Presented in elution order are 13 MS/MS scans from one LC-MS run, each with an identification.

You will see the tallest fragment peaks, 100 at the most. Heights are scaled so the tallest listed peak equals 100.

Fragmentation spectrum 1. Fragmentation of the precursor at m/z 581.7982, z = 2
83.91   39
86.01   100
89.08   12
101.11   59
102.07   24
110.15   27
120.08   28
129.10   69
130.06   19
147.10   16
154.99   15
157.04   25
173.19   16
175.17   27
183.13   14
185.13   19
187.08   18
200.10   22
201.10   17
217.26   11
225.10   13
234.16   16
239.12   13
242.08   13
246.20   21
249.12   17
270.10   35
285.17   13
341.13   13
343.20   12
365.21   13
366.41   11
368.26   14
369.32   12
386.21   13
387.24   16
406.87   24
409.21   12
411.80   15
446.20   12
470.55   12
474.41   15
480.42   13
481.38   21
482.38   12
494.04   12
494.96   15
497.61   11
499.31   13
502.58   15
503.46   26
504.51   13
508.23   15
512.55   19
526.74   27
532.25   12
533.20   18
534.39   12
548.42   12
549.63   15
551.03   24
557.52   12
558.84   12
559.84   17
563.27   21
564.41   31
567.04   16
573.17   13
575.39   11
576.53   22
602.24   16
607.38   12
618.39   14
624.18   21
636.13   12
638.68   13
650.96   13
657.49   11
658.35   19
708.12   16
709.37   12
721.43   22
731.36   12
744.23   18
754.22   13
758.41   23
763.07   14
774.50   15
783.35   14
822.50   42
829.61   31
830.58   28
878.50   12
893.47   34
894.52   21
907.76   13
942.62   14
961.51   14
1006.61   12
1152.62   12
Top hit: GVIATNVM[Oxidation]DAR, near certain
Protein's organism: Toxoplasma gondii; Precursor neutral mass: 1161.582 Da; Residues the ladder does not order: G1-V2, M8-D9
Peak labels:
imm(L/I) 86.01
a(2) 129.10
y(1) 175.17
y(2) 246.20
b(3) 270.10
b(4) 341.13
y(4) 508.23
y(5) 607.38
y(6) 721.43
y(7) 822.50
y(8) 893.47
y(8) isotope 894.52
y(9) 1006.61

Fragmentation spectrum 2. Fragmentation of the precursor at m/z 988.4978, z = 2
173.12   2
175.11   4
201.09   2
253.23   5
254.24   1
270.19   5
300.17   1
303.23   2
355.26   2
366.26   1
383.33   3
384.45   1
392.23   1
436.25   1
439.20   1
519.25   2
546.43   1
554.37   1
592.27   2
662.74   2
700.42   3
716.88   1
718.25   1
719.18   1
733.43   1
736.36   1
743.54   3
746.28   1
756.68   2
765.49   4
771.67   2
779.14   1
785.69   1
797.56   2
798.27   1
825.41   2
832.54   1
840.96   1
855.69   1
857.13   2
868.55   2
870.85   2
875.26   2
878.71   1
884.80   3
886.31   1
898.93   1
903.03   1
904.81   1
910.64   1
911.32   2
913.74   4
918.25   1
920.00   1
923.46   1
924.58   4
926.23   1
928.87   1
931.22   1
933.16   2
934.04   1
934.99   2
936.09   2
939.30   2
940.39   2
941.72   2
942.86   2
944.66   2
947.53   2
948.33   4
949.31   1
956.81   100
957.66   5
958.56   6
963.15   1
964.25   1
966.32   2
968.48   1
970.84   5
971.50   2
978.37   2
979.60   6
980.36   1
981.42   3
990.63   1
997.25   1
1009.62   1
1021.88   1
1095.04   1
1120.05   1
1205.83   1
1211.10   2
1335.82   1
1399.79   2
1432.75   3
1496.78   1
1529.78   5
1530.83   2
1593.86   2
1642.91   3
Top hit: IRLPPPPPPEM[Oxidation]SESEGAR, near certain
Protein's organism: Toxoplasma gondii; Precursor neutral mass: 1974.981 Da; Residues the ladder does not order: I1-R2, P6-E13, S14-A17
Peak labels:
y(1) 175.11
b(2)-NH3 253.23
b(2) 270.19
a(3) 355.26
b(3) 383.33
b(3) isotope 384.45
y(5) 519.25
y(13)^2 700.42
a(7) 743.54
y(15)^2 797.56
b(9)-H2O 947.53
precursor-H2O^2 979.60
y(15) 1593.86

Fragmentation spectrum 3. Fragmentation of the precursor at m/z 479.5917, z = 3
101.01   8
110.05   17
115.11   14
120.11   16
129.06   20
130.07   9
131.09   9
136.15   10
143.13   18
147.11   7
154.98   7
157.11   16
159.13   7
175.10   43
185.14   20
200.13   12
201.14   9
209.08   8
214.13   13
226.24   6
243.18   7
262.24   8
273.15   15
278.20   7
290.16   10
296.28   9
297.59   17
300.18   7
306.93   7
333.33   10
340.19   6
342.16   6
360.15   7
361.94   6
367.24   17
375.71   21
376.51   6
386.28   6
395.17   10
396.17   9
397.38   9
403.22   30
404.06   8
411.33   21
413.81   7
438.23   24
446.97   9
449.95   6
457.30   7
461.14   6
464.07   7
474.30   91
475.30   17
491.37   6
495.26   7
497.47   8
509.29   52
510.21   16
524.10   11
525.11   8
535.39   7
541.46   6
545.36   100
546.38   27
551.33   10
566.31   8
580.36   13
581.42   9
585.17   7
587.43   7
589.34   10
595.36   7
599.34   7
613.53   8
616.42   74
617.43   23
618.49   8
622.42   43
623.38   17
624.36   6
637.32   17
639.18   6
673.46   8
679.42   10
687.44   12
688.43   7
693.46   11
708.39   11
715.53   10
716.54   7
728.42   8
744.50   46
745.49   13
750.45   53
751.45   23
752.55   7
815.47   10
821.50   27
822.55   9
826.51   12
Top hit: ASHAAALAGAAAALDR, near certain
Protein's organism: Toxoplasma gondii; Precursor neutral mass: 1435.753 Da; Residues the ladder does not order: A1-S2
Peak labels:
imm(H) 110.05
a(2) 131.09
b(2) 159.13
y(1) 175.10
y(2)-NH3 or y(5)^2 273.15
b(3)-H2O 278.20
y(2) 290.16
b(3) 296.28
b(4) 367.24
b(9)^2 375.71
y(3)-NH3 386.28
y(3) 403.22
y(3) isotope 404.06
b(10)^2 411.33
b(5) 438.23
b(11)^2 446.97
y(4)-NH3 457.30
y(4) 474.30
y(4) isotope 475.30
b(6) 509.29
b(6) isotope 510.21
y(5) 545.36
y(5) isotope 546.38
y(6)-NH3 599.34
y(6) 616.42
y(6) isotope 617.43
b(7) 622.42
b(7) isotope 623.38
y(7) 687.44
y(7) isotope 688.43
b(8) 693.46
y(8) 744.50
y(8) isotope 745.49
b(9) 750.45
b(9) isotope 751.45
y(9) 815.47
b(10) 821.50
b(10) isotope 822.55

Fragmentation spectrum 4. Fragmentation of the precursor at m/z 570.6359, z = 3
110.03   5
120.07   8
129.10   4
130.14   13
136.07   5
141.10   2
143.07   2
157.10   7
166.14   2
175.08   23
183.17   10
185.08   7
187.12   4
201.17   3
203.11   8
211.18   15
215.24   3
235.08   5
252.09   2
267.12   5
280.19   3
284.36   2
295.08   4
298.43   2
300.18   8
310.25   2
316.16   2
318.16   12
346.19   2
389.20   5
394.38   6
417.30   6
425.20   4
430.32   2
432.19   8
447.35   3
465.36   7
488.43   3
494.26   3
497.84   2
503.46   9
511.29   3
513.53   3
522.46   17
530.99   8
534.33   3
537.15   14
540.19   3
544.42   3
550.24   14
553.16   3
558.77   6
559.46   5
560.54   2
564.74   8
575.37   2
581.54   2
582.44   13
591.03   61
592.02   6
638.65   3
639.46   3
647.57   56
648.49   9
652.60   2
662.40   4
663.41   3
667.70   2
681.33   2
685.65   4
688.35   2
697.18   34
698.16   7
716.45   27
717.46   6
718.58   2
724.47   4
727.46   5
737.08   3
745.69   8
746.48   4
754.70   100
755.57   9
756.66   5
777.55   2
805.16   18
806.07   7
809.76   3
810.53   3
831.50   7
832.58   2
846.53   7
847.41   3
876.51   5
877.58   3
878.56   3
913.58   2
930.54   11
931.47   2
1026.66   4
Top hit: TTDVIHNLQEEVRR, near certain
Protein's organism: Toxoplasma gondii; Precursor neutral mass: 1708.886 Da; Residues the ladder does not order: N7-E10, V12-R13
Peak labels:
imm(H) 110.03
y(1) 175.08
b(2) 203.11
b(3)-H2O 300.18
b(3) 318.16
b(4) 417.30
y(3) 430.32
y(8)^2 522.46
y(13)^3 537.15
y(4) 559.46
y(9)^2 591.03
y(10)^2 647.57
y(11)^2 697.18
y(12)^2 754.70
y(13)^2 805.16

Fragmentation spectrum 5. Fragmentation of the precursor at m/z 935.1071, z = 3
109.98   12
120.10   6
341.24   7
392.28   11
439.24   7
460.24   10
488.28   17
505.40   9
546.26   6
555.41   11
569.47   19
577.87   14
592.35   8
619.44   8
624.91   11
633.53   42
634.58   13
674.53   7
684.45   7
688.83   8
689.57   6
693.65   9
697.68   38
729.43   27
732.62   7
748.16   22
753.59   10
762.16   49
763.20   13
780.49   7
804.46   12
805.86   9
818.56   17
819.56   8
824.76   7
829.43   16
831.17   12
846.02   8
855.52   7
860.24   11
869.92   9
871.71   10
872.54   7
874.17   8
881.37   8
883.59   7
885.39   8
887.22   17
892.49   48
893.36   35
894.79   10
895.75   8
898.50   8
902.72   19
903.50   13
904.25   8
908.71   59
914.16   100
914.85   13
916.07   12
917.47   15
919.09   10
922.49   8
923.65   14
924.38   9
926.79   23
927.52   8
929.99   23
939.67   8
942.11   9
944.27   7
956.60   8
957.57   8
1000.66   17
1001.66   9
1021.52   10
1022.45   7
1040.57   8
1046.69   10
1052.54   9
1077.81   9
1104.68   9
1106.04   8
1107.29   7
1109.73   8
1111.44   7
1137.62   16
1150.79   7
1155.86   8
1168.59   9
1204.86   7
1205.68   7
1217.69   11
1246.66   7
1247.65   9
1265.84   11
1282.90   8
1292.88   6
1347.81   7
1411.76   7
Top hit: RIAFPGSPSSHQQELM[Oxidation]QGPM[Oxidation]SIGC[Carbamidomethyl]R, near certain
Protein's organism: Toxoplasma gondii; Precursor neutral mass: 2802.299 Da; Residues the ladder does not order: R1-A3, P5-S7, P8-S10, Q17-M20, G23-R25
Peak labels:
imm(H) 109.98
imm(F) 120.10
b(3) 341.24
y(3) 392.28
b(4) 488.28
y(4) 505.40
b(11)^2 569.47
y(5) 592.35
b(12)^2 633.53
b(13)^2 697.68
b(7) 729.43
b(14)^2 762.16
b(15)^2 818.56
y(15)^2 902.72
b(10) 1000.66
b(10) isotope 1001.66
y(9) 1021.52
y(9) isotope 1022.45
b(11) 1137.62
y(10) 1168.59
b(12)-H2O 1247.65

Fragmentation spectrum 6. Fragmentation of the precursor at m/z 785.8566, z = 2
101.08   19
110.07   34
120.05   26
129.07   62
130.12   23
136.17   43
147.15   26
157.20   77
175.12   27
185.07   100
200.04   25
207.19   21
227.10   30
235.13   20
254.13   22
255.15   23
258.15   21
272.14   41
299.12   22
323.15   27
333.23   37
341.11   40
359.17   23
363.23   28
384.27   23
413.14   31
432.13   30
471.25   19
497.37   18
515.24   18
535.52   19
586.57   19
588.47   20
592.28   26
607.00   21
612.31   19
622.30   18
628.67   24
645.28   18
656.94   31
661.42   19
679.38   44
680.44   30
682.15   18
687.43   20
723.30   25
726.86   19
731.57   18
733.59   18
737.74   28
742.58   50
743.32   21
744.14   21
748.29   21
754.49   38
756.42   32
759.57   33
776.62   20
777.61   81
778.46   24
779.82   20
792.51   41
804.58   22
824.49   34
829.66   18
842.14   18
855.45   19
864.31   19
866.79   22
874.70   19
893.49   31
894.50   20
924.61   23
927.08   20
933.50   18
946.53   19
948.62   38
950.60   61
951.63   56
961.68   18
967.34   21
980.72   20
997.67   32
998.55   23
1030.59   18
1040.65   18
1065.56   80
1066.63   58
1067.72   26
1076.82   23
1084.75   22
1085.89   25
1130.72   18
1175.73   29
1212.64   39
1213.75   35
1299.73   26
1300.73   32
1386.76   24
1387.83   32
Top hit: SPSSFDGTLSC[Carbamidomethyl]VGEK, near certain
Protein's organism: Toxoplasma gondii; Precursor neutral mass: 1569.699 Da; Residues the ladder does not order: C11-V12, G13-E14
Peak labels:
imm(F) 120.05
y(1)-H2O 129.07
y(1) 147.15
a(2) 157.20
b(2) 185.07
b(3)-H2O 254.13
b(3) 272.14
y(3) 333.23
b(4) 359.17
y(5) 592.28
y(11)^2 607.00
y(6) 679.38
y(14)^2 742.58
y(7) 792.51
y(8) 893.49
y(8) isotope 894.50
y(9)-NH3 933.50
y(9) 950.60
y(10) 1065.56
y(10) isotope 1066.63
y(11) 1212.64
y(11) isotope 1213.75
y(12) 1299.73
y(13) 1386.76

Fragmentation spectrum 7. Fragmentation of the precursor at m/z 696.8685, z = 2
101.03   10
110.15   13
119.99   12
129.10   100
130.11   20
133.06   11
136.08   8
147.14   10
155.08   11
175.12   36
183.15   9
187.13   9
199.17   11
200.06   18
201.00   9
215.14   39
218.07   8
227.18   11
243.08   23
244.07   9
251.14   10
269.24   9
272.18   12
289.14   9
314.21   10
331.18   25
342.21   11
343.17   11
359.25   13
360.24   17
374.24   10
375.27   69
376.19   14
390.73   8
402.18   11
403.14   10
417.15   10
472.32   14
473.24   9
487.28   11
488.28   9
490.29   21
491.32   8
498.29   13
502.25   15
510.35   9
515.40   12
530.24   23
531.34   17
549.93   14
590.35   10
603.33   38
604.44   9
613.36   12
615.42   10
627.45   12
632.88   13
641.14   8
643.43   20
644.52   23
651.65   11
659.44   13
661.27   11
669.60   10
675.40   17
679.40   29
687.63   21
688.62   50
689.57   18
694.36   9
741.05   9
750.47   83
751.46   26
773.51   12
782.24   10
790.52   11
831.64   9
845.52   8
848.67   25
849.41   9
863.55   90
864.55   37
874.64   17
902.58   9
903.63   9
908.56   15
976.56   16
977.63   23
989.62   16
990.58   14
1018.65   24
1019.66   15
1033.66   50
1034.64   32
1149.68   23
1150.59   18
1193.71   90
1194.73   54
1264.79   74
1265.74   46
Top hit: KAC[Carbamidomethyl]GLLFLDAER, near certain
Protein's organism: Toxoplasma gondii; Precursor neutral mass: 1391.722 Da; Residues the ladder does not order: A10-E11
Peak labels:
y(1) 175.12
b(2)-NH3 183.15
b(3)-H2O 342.21
b(3) 360.24
y(3) 375.27
y(3) isotope 376.19
b(4) 417.15
y(4)-H2O 472.32
y(4) 490.29
y(4) isotope 491.32
b(5) 530.24
y(5) 603.33
y(5) isotope 604.44
y(11)^2 632.88
b(6) 643.43
y(6) 750.47
y(6) isotope 751.46
b(7)-NH3 773.51
b(7) 790.52
y(7)-H2O 845.52
y(7) 863.55
y(7) isotope 864.55
b(8) 903.63
y(8) 976.56
b(9) 1018.65
b(9) isotope 1019.66
y(9) 1033.66
y(9) isotope 1034.64
y(10) 1193.71
y(10) isotope 1194.73
y(11) 1264.79
y(11) isotope 1265.74

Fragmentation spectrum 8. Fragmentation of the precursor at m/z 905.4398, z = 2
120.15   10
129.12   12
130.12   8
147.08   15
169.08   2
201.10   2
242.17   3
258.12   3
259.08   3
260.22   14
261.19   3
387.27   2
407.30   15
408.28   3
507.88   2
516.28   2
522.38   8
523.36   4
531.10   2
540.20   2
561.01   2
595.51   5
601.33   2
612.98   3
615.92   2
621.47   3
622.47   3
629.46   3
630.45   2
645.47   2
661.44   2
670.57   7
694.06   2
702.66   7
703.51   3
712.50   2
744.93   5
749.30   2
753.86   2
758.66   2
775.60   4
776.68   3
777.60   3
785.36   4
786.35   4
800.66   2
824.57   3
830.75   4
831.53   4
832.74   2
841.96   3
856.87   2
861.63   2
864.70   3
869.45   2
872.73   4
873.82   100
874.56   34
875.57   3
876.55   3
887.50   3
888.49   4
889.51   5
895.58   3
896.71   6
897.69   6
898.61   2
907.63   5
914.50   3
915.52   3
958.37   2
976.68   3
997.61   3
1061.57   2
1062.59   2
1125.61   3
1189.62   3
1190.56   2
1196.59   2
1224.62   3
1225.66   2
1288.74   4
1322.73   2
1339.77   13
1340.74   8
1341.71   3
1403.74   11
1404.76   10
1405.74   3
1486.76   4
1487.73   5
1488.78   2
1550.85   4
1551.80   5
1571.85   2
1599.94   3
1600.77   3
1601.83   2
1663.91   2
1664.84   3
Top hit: GAEEELREM[Oxidation]QVDFLK, near certain
Protein's organism: Toxoplasma gondii; Precursor neutral mass: 1808.865 Da; Residues the ladder does not order: G1-A2
Peak labels:
imm(F) 120.15
b(2) 129.12
y(1) 147.08
y(2)-H2O 242.17
b(3) 258.12
y(2) 260.22
b(4) 387.27
y(3) 407.30
y(3) isotope 408.28
b(5) 516.28
y(4) 522.38
y(4) isotope 523.36
a(6) 601.33
y(5) 621.47
b(6) 629.46
b(7) 785.36
b(8) 914.50
b(9) 1061.57
b(9) isotope 1062.59
b(10) 1189.62
b(10) isotope 1190.56
b(11) 1288.74
b(12) 1403.74
b(12) isotope 1404.76
b(13) 1550.85
y(13)-NH3 1664.84

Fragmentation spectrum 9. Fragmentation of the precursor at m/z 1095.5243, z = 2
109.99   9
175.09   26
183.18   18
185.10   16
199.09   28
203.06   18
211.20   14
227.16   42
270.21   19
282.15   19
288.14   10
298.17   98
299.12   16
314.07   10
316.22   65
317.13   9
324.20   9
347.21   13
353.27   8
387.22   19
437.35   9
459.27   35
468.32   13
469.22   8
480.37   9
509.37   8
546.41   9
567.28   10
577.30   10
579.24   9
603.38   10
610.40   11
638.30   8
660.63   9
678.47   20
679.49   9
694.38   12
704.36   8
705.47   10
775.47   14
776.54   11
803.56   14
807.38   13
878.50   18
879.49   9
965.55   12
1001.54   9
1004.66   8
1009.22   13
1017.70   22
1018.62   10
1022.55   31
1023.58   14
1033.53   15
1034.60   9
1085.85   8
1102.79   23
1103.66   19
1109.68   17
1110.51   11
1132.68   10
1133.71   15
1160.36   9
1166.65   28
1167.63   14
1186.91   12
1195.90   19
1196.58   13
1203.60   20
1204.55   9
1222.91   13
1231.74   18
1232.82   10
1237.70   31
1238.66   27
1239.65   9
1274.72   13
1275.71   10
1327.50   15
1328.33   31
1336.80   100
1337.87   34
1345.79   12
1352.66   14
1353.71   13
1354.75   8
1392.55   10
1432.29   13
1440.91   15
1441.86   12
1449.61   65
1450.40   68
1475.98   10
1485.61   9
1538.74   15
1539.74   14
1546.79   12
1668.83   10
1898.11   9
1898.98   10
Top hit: LATTEEAEAAAVDDVTGSPNTK, very likely
Protein's organism: Toxoplasma gondii; Precursor neutral mass: 2189.034 Da; Residues the ladder does not order: L1-A2, E5-E8, P19-K22
Peak labels:
b(2) 185.10
b(4) 387.22
y(4) 459.27
y(5) 546.41
y(6) 603.38
y(7) 704.36
y(8) 803.56
y(10) 1033.53
y(10) isotope 1034.60
y(11) 1132.68
y(12) 1203.60
y(12) isotope 1204.55
y(13) 1274.72
y(13) isotope 1275.71
y(14) 1345.79

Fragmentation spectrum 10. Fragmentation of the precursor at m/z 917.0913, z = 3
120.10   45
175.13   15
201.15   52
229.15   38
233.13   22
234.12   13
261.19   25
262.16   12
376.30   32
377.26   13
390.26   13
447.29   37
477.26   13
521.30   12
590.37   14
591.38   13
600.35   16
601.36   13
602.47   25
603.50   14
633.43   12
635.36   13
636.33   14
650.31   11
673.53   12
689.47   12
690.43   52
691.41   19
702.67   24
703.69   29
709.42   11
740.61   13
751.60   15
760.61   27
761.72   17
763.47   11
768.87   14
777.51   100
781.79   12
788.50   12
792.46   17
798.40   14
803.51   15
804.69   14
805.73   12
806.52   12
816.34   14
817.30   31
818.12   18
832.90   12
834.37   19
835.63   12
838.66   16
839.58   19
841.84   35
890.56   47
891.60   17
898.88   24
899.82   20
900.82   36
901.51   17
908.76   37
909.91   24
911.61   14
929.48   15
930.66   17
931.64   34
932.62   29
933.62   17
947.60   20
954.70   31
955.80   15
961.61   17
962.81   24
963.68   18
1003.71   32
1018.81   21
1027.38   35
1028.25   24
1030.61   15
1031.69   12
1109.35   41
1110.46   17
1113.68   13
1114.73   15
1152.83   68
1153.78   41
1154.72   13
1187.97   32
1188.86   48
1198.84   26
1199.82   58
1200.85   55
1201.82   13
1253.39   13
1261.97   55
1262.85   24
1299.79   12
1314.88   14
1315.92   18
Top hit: DIFASYEQYIDYKC[Carbamidomethyl]DHVALNER, near certain
Protein's organism: Toxoplasma gondii; Precursor neutral mass: 2748.252 Da; Residues the ladder does not order: D1-I2, S5-Y6, Y12-K13, C14-D15, H16-V17, A18-E21
Peak labels:
imm(F) 120.10
y(1) 175.13
a(2) 201.15
b(2) 229.15
b(3) 376.30
b(4) 447.29
y(5) 602.47
b(11)^2 673.53
y(12)^2 760.61
y(13)^2 817.30
y(7) 838.66
b(14)^2 or y(14)^2 898.88
b(8) 954.70
b(8) isotope 955.80
y(15)^2 962.81
y(16)^2 1027.38
y(9) 1113.68
y(19)^2 1187.97

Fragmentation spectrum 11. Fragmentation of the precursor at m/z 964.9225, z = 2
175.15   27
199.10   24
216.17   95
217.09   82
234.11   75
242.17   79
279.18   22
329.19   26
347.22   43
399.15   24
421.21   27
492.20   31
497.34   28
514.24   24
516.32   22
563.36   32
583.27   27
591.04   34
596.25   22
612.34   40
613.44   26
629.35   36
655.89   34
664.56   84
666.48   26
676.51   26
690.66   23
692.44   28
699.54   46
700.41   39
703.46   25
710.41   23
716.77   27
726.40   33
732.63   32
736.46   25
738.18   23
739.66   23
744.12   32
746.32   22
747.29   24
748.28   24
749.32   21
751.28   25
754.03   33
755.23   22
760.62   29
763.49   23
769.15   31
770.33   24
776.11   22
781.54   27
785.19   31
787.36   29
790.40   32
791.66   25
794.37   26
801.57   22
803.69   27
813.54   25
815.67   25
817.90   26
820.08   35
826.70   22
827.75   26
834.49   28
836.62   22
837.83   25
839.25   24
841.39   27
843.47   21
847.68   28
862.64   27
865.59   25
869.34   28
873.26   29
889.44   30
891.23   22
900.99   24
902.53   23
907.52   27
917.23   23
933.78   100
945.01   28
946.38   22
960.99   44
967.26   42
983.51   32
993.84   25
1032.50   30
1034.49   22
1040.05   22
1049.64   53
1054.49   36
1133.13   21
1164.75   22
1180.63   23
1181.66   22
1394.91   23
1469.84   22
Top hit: DNGENVDYAAMM[Oxidation]AAIIQS, very likely
Protein's organism: Toxoplasma gondii; Precursor neutral mass: 1927.830 Da; Residues the ladder does not order: D1-V6, M12-I15, Q17-S18
Peak labels:
y(2) 234.11
y(3)-H2O 329.19
y(3) 347.22
b(4)-NH3 399.15
y(5)-NH3 514.24
b(6)-NH3 612.34
b(6) 629.35
b(7)-H2O 726.40
b(7) 744.12
b(8)-H2O 889.44
b(8) 907.52
b(10)-NH3 1032.50
b(10) 1049.64
b(11) 1180.63

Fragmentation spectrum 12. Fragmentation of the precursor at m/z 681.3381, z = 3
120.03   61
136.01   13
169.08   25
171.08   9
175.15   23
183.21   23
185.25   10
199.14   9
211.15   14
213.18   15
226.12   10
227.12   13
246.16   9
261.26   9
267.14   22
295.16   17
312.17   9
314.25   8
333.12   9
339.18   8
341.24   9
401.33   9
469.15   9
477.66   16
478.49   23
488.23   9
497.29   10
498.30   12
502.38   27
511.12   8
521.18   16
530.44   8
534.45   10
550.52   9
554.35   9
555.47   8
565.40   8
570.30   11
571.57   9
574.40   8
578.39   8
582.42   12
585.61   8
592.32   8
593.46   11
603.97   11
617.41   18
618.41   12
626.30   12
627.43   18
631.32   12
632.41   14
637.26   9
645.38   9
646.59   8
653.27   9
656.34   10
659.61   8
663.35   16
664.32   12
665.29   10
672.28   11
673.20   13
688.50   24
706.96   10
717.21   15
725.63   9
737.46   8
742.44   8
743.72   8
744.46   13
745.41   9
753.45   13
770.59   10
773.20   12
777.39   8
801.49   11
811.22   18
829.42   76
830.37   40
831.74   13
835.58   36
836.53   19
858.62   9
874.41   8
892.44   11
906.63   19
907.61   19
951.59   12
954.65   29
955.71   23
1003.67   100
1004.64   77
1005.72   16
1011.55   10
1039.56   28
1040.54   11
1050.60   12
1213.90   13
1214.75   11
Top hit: HEDDGQFPLPAFASLLER, near certain
Protein's organism: Toxoplasma gondii; Precursor neutral mass: 2040.992 Da; Residues the ladder does not order: H1-E2, Q6-F7, P8-L9, L15-E17
Peak labels:
imm(F) 120.03
y(1) 175.15
b(2) 267.14
b(4) 497.29
y(9)^2 502.38
y(4) 530.44
b(5) 554.35
y(5) 617.41
y(6) 688.50
b(7) 829.42
b(7) isotope 830.37
y(7) 835.58
y(7) isotope 836.53
y(8) 906.63
y(9) 1003.67
y(9) isotope 1004.64
b(9) 1039.56
b(9) isotope 1040.54

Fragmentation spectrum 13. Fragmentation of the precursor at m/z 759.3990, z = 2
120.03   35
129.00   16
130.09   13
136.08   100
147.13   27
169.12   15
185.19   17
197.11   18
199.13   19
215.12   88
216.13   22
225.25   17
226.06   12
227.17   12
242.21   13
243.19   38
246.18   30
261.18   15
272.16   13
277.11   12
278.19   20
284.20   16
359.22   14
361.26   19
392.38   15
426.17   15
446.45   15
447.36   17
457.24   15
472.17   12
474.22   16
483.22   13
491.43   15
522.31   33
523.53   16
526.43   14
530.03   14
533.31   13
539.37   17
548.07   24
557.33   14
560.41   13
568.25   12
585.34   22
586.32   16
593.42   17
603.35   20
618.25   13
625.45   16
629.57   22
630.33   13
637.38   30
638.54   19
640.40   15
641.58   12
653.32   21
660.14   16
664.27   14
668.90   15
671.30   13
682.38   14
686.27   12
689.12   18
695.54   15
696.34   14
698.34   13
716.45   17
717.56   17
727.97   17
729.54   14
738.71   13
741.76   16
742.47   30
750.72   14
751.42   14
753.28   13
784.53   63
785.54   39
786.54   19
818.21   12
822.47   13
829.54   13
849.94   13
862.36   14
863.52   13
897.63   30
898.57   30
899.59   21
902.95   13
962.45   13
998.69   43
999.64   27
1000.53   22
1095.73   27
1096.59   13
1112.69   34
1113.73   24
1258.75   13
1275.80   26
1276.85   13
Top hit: ELYNTLFDYIVK, near certain
Protein's organism: Toxoplasma gondii; Precursor neutral mass: 1516.783 Da; Residues the ladder does not order: E1-L2
Peak labels:
imm(F) 120.03
imm(Y) 136.08
y(1) 147.13
a(2) 215.12
b(2)-H2O 225.25
b(2) 243.19
y(2) 246.18
y(3) 359.22
y(4) 522.31
a(5) 593.42
b(5)-H2O 603.35
y(5) 637.38
b(6)-H2O 716.45
precursor-H2O^2 750.72
y(6) 784.53
y(6) isotope 785.54
y(7) 897.63
y(8) 998.69
y(8) isotope 999.64
y(9) 1112.69
y(9) isotope 1113.73
y(10) 1275.80
y(10) isotope 1276.85

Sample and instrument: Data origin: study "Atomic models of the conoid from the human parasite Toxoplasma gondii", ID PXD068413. The specimen is from Toxoplasma gondii. Cryo-EM structures of the Toxoplasma gondii conoid complexes were determined and conoid proteins identified. Proteomics of isolated conoid preparations (gel-separated, pooled sections) supported protein identification; a single run is deposited. Isolated conoid preparation run on 12% Bis-Tris SDS-PAGE, lanes cut into three sections and pooled, in-gel trypsin digestion; 2 h gradient on C18 CSH nanocolumn, Orbitrap Eclipse OT-IT-HCD. Proteolysis was carried out with trypsin. What were the spectra measured on? Orbitrap Eclipse. Fragment masses are of low resolution, good to about 0.5 m/z.